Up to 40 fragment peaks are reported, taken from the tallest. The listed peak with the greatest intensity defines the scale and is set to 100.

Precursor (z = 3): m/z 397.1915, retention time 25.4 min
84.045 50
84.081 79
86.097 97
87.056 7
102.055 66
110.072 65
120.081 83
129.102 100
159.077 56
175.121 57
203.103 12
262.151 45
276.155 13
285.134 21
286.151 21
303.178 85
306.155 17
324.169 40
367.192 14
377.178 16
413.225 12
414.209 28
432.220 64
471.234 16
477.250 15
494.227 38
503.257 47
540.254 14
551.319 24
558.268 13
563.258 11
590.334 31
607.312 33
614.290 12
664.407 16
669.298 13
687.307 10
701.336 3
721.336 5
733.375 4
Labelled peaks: 303.178 y2, 120.081 F immonium, 102.055 E immonium, 110.072 H immonium, 432.220 y3, 175.121 y1, 84.045 E-H2O immonium, 503.257 y4, 324.169 b3, 414.209 y3-H2O, 285.134 internal HF, 286.151 y2-NH3, 306.155 b3-H2O, 471.234 b4, 540.254 b5-H2O, 558.268 b5, 669.298 b6-H2O, 614.290 y5-H2O, 687.307 b6
Match: SVHFSEAEQR
ID confidence: secure, 99%
Mods: none
Formula: C50H76N16O18
Organism: Mus musculus
Precursor neutral mass: 1188.553 Da
Stretches of unproven order: S1-H3

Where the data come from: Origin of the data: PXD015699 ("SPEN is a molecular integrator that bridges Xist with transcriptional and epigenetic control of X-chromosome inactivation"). The sample was obtained from Mus musculus. Recorded for this sample: material: nuclear extract; extract: GFP-trap immunoprecipitate. Proteins were cut into peptides with trypsin. Precursors were fragmented using HCD; instrument: Q Exactive HF-X.